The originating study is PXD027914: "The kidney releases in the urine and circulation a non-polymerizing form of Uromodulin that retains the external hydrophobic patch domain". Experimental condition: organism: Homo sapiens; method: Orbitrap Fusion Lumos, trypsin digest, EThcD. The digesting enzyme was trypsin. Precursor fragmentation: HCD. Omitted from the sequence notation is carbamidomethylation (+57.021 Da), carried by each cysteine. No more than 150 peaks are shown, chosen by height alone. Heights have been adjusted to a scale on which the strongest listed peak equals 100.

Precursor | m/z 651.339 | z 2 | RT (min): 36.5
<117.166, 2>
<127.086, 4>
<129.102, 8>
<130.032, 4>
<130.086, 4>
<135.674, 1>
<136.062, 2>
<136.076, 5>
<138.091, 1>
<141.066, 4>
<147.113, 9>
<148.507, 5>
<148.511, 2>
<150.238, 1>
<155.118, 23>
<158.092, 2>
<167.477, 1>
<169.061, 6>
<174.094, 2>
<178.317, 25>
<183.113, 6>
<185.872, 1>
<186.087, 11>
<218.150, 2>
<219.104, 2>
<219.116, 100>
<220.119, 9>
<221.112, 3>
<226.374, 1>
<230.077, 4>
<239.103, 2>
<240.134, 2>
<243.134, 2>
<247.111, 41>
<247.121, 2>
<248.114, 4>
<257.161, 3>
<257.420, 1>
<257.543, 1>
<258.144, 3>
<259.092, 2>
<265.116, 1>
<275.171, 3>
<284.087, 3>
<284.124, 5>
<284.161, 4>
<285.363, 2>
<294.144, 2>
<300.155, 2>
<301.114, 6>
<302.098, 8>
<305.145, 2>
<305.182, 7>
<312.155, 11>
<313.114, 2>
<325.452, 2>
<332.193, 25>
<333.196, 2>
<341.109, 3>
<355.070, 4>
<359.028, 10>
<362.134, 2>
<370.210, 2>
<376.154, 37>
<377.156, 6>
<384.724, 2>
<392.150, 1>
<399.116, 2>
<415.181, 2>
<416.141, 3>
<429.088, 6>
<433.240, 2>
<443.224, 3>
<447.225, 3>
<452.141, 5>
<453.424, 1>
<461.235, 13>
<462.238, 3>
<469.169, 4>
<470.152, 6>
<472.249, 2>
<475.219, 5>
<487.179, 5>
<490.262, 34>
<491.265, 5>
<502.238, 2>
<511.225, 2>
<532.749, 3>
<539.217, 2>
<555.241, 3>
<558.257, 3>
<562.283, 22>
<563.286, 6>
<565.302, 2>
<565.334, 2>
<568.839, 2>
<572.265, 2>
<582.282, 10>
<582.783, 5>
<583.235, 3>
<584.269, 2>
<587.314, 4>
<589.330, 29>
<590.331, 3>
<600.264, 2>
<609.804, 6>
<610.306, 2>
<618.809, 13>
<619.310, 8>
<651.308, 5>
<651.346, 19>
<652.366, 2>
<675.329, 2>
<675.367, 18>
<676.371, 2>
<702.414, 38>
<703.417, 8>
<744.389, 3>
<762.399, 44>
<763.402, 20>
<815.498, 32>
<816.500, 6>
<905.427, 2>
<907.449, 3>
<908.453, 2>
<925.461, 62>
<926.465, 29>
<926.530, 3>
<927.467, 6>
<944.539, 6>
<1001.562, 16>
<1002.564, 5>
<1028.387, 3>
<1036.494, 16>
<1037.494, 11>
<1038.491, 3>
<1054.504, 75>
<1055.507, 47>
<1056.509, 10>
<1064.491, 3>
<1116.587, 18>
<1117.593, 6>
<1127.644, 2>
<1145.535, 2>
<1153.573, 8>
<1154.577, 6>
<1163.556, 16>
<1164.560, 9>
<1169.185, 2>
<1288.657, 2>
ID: ANDGEILVGQSAK, 0.99
Modifications: none; Monoisotopic mass: 1300.6623 Da; Matched intensity: 24%; Observed mass: 1300.663 Da; Peptide ends: one end was not made by the enzyme; Residues whose order the peaks leave open: A1-N2
Peak annotations:
ion	m/z
y1	147.113
y2	218.150
y3	305.182
y4	433.240
y5	490.262
y6	589.330
y7	702.414
y8	815.498
y9	944.539
y10	1001.562
y11	1116.587
b2	186.087
b3	301.114
b5	487.179
b6	600.264
y1-H2O	129.102
y1-NH3	130.086
y5-H2O	472.249
y9-H2O	926.530
b2-NH3	169.061
b3-NH3	284.087
b4-NH3	341.109
b5-H2O	469.169
b5-NH3	470.152
b6-NH3	583.235
a2	158.092
a6	572.265
GEI internal	300.155
DGE internal	302.098
DGEI internal	415.181
NDGE internal	416.141
y5+i	491.265
y6+i	590.331
y7+i	703.417
y8+i	816.500
y10+i	1002.564
y11+i	1117.593